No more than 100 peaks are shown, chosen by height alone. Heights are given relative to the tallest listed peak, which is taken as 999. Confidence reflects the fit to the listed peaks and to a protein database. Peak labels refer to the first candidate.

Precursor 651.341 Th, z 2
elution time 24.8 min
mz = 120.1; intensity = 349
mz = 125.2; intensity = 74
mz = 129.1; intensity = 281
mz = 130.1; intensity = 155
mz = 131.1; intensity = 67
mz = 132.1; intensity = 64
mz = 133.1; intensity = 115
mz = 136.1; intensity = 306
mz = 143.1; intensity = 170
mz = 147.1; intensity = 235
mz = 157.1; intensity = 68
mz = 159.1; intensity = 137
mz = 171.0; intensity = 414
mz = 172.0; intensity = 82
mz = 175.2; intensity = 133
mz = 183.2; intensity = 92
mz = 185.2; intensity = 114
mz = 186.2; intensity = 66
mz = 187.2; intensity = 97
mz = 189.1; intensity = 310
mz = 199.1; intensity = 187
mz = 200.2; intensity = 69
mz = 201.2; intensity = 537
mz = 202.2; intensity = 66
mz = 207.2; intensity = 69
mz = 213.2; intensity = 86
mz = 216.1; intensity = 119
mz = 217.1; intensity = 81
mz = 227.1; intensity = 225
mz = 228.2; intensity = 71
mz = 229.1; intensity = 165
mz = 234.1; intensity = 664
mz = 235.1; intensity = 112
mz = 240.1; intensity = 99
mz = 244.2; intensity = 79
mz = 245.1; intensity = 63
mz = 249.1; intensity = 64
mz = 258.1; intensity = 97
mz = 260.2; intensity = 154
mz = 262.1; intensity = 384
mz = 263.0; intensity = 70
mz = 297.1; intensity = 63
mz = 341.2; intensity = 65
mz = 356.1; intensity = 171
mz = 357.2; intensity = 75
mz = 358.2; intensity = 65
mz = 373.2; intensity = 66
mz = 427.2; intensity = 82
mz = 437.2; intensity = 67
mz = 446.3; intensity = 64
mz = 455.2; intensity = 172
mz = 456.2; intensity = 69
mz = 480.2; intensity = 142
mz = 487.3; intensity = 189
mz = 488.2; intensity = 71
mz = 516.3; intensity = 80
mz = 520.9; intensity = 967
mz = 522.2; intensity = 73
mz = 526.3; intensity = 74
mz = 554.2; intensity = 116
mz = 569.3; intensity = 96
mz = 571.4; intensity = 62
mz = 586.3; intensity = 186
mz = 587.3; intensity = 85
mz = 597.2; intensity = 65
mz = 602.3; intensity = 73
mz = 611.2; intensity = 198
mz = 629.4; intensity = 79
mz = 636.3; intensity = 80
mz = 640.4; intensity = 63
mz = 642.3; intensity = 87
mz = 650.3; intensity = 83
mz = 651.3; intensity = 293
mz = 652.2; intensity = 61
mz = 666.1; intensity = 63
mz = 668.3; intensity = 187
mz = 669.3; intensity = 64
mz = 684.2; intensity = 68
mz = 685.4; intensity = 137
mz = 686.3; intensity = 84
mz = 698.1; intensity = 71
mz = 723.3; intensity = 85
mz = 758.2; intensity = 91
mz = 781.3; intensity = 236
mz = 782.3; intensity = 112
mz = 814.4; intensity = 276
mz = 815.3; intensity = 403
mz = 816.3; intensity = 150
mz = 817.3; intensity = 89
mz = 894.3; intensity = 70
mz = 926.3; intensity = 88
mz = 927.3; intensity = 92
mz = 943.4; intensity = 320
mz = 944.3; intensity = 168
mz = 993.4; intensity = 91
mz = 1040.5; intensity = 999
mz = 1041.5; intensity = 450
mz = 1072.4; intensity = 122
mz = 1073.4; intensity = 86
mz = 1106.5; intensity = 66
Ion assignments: y1 +K (147.1); y2 +L (260.2); y3 +I (373.2); y4 +N (487.3); y5 +V (586.3); y6 +V (685.4); y7 +E (814.4); y8 +E (943.4); y9 +P (1040.5); y9²⁺ (520.9); y10²⁺ +T (571.4); b2 +C(+57.02)T (262.1); b7 (815.3); y1-H2O (129.1); y5-NH3 (569.3); b2-H2O (244.2); b3-H2O (341.2); b6-H2O (698.1); a2 (234.1); parent-H2O²⁺ (642.3); y5 13C (587.3); b7 13C (816.3); y8 13C (944.3); y9 13C (1041.5)
Proposed peptide: C(+57.02)TPEEVVNILK
Estimated confidence: 99%
Could also be: none in contention
PTMs: carbamidomethylation on C1; Intensity explained: 42%; Bonds covered: 10 of 10; Neutral mass: 1300.667 Da; Stretches of unproven order: none

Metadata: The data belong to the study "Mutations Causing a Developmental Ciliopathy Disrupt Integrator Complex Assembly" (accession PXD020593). Organisms in this study: Drosophila melanogaster and Homo sapiens. Recorded for this sample: strain: S2. Protease: trypsin. Acquisition was done on Orbitrap Fusion. Expect fragment mass errors of up to 0.5 m/z.